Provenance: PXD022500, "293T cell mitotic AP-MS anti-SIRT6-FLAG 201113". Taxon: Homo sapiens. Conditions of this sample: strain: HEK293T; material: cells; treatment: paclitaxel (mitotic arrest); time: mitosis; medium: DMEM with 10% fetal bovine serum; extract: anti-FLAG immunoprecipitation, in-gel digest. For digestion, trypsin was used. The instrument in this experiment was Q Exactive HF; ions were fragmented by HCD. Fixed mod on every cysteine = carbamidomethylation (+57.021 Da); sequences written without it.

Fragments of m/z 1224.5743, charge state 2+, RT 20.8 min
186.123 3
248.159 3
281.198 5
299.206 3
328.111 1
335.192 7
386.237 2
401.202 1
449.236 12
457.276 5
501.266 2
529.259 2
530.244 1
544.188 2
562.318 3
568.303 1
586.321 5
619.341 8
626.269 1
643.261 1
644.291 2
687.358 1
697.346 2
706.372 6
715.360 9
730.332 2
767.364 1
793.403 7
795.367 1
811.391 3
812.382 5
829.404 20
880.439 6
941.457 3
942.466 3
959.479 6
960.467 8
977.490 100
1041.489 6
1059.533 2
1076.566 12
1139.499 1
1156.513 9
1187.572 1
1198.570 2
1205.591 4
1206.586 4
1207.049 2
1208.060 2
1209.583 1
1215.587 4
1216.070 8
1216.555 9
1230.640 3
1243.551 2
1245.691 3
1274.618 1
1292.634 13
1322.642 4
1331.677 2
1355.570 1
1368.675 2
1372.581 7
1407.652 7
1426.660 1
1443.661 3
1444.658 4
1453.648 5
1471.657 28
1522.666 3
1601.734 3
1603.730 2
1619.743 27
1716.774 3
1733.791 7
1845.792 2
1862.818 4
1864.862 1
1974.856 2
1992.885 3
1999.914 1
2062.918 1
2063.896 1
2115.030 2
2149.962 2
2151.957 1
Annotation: 248.159 is y2 +TK, 335.192 is y3 +S, 449.236 is y4 +N, 562.318 is y5 +I, 619.341 is y6 +G, 706.372 is y7 +S, 793.403 is y8 +S, 880.439 is y9 +S, 977.490 is y10 +P, 1076.566 is y11 +V, 1205.591 is y12 +E, 1292.634 is y13 +S, 1407.652 is y14 +D, 1522.666 is y15 +D, 1619.743 is y16 +P, 1733.791 is y17 +N, 1862.818 is y18 +E, 2062.918 is y20 +AE, 2149.962 is y21 +S, 186.123 is b2 +GK, 299.206 is b3 +L, 386.237 is b4 +S, 457.276 is b5 +A, 586.321 is b6 +E, 715.360 is b7 +E, 829.404 is b8 +N, 1041.489 is b10 +PD, 1156.513 is b11 +D, 1243.551 is b12 +S, 1372.581 is b13 +E, 1471.657 is b14 +V, 1999.914 is b20, 959.479 is y10-H2O, 960.467 is y10-NH3, 1059.533 is y11-NH3, 1187.572 is y12-H2O, 1274.618 is y13-H2O, 1601.734 is y16-H2O, 1716.774 is y17-NH3, 1845.792 is y18-NH3, 1974.856 is y19-NH3, 281.198 is b3-H2O, 568.303 is b6-H2O, 697.346 is b7-H2O, 811.391 is b8-H2O, 812.382 is b8-NH3, 1139.499 is b11-NH3, 1355.570 is b13-NH3, 1453.648 is b14-H2O, 1443.661 is a14, 1215.587 is p-H2O²⁺, 1216.070 is p-NH3²⁺, 328.111 is int(PDD), 401.202 is int(LSAE), 529.259 is int(PSSSGI), 544.188 is int(PDDSE), 643.261 is int(PDDSEV), 1206.586 is y12+i, 1444.658 is a14+i
Leading candidate: GKLSAEENPDDSEVPSSSGINSTK
Reliability: 0.99
Modifications: none; Elemental formula: C99H162N28O44; Calculated monoisotopic mass: 2447.1300 Da; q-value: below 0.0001; Source protein: General transcription factor 3C polypeptide 3 (GTF3C3, Q9Y5Q9); Residues: 40-63; Residues the ladder does not order: G1-K2, T23-K24